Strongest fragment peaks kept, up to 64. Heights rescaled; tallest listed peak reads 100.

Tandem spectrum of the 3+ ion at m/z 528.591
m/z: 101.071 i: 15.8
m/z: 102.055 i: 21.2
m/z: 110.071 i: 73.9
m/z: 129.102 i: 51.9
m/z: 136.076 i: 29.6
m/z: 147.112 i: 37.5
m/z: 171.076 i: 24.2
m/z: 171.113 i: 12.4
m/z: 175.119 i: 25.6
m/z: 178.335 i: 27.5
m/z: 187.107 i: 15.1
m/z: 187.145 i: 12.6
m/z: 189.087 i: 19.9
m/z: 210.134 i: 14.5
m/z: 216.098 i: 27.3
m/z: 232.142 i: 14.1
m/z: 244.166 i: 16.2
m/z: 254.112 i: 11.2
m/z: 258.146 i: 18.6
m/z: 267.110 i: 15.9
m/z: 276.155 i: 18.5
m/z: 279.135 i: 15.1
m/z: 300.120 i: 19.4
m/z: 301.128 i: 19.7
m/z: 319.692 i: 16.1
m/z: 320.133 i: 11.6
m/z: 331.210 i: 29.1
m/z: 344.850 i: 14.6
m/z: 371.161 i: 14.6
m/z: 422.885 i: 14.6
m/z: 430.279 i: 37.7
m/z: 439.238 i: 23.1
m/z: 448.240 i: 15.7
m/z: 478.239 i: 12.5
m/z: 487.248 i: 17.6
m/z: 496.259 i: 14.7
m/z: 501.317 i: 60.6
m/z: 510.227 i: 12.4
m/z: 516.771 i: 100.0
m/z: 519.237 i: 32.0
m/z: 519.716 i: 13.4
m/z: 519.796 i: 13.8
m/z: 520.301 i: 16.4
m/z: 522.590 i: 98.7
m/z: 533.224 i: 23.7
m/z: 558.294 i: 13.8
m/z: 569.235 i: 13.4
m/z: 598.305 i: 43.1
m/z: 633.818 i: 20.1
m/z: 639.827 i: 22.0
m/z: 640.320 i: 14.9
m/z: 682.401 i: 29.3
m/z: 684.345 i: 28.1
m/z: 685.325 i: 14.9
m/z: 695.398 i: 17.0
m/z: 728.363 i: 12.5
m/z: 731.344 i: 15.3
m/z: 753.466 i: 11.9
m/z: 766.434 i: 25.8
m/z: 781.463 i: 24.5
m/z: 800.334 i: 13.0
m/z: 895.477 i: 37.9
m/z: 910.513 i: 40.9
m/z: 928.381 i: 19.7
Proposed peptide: ESTAYHEAGHAVVGR
ID confidence: 99%
Molecular formula: C67H102N22O23 | Calculated monoisotopic mass: 1582.7488 Da | Matched intensity: 56% | Bonds covered: 13 of 14 | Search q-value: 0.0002 | Neutral mass: 1582.751 Da | Stretches of unproven order: E1-S2
Peaks accounted for: y10++ 516.771, parent-H2O+++ 522.590, H immonium 110.071, y5 501.317, y11++ 598.305, y9 895.477, y4 430.279, Y immonium 136.076, y3 331.210, y13++ 684.345, y8 766.434, y1 175.119, b10-H2O++ 533.224, y9-H2O++ 439.238, a1 102.055, y12++ 633.818, a2 189.087, int. YH 301.128, b9-H2O 928.381, b3-H2O 300.120, y7 695.398, y6++ 319.692, int. HE 267.110, y9++ 448.240, y12+++ 422.885, b4-H2O 371.161, y2 232.142, int. AV 171.113

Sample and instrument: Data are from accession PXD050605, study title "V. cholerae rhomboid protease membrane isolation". The sample was obtained from Vibrio cholerae O1 biovar El Tor str. N16961. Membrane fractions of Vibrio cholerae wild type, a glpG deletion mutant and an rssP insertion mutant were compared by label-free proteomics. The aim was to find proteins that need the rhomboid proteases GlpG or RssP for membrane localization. Recorded for this sample: strain: N16961; material: membrane fraction; fraction: gel band 10. Proteins were subjected to digestion with trypsin. MS used: Orbitrap Fusion Lumos.